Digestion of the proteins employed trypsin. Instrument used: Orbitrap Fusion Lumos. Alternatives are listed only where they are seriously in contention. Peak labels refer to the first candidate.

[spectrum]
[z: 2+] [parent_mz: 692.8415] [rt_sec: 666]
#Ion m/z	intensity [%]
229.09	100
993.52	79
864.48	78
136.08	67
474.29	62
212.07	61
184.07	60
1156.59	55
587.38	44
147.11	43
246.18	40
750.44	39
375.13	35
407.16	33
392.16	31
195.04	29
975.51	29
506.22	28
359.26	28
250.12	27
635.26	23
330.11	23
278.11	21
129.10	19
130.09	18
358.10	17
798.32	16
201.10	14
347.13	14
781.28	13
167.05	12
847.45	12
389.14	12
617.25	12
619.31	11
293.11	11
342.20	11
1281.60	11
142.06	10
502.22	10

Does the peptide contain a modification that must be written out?
Modifications to report: none.

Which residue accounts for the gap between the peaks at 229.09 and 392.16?
The two peaks differ by 163.07; this matches tyrosine (Y), residue mass 163.06.

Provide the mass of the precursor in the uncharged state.
By the relation M = (m/z − 1.00728) × 2, M is 1383.668 Da.

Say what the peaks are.
ion	m/z
y1 +K	147.11
y2 +V	246.18
y3 +I	359.26
y4 +D	474.29
y5 +I	587.38
y6 +Y	750.44
y7 +N	864.48
y8 +E	993.52
y9 +Y	1156.59
b2 +NN	229.09
b3 +Y	392.16
y1-H2O	129.10
y1-NH3	130.09
y7-NH3	847.45
y8-H2O	975.51
b2-NH3	212.07
b3-NH3	375.13
b6-NH3	781.28
a2	201.10
int NY-CO	250.12
int NY	278.11
int YE	293.11
int IDI	342.20
int NYE-H2O	389.14
int NYE	407.16
int NYID	506.22
immonium Y	136.08

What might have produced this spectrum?
NNYENYIDIVK
ID confidence: 0.99

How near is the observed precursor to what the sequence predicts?
The computed m/z is 692.8408; the error is therefore +1.0 ppm.

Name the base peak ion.
m/z 229.09 is labelled b2, which refers to the first 2 residues (NN), charge 1+.